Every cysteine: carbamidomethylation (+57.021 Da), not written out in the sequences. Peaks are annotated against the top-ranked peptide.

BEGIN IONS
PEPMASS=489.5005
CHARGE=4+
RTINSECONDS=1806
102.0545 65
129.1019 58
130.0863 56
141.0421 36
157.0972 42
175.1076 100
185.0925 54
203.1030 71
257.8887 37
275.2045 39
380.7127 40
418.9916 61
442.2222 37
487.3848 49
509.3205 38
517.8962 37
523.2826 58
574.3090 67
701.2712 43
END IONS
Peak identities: a2 (175.1076); b2 (203.1030); y1-H2O (129.1019); y9++ (523.2826); y1-NH3 (130.0863); b2-H2O (185.0925); y6++ (380.7127); y2 (275.2045); y4 (509.3205)
Rank 1: TTTTTTTTTAVDNHPHKK
Estimated confidence: 0.90
Alternative assignments: none close
Mods: none
Elemental formula: C81H135N25O31
Intensity explained: 52%
Observed mass: 1953.973 Da

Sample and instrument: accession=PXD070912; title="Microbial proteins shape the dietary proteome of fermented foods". Recorded for this sample: material: tempeh; extract: SDS lysate, S-Trap tryptic peptides. The sample was digested using trypsin. The instrument in this experiment was Orbitrap Exploris 480; ions were fragmented by HCD.